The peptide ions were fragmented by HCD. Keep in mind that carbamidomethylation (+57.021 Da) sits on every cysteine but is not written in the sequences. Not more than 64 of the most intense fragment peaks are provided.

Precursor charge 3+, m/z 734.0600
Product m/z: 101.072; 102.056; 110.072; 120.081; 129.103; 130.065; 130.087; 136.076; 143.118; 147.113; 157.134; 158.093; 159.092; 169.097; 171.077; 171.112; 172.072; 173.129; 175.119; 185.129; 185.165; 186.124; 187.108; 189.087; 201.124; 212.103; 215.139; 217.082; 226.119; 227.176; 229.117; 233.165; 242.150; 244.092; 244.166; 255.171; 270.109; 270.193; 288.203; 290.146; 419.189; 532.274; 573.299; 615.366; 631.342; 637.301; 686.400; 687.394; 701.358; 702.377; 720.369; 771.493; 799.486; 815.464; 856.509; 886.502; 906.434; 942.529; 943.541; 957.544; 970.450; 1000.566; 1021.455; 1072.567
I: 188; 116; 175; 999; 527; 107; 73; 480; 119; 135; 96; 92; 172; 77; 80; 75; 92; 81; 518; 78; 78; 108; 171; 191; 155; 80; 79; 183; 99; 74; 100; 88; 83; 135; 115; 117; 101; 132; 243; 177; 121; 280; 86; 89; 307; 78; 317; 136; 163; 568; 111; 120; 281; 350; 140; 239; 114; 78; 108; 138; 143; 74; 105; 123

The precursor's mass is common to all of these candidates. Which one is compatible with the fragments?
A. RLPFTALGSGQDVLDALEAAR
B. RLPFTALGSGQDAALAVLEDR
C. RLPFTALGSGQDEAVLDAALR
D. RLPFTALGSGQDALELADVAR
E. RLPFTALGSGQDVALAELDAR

RLPFTALGSGQDAALAVLEDR, option B.

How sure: 99%
Assigned peaks:
imm(Q): 101.072
imm(E): 102.056
imm(F): 120.081
LG-CO internal: 143.118
AL-CO internal: 157.134
y1-NH3+: 158.093
LG internal: 171.112
y1+: 175.119
AL internal: 185.129
ALG internal: 242.150
QD internal: 244.092
b2+: 270.193
y2+: 290.146
y3+: 419.189
y4+: 532.274
b5+: 615.366
y5+: 631.342
b6+: 686.400
y14++: 701.358
y6+: 702.377
a7+: 771.493
b7+: 799.486
y7+: 815.464
b8+: 856.509
y8+: 886.502
b9+: 943.541
y9+: 957.544
b10+: 1000.566
y10+: 1072.567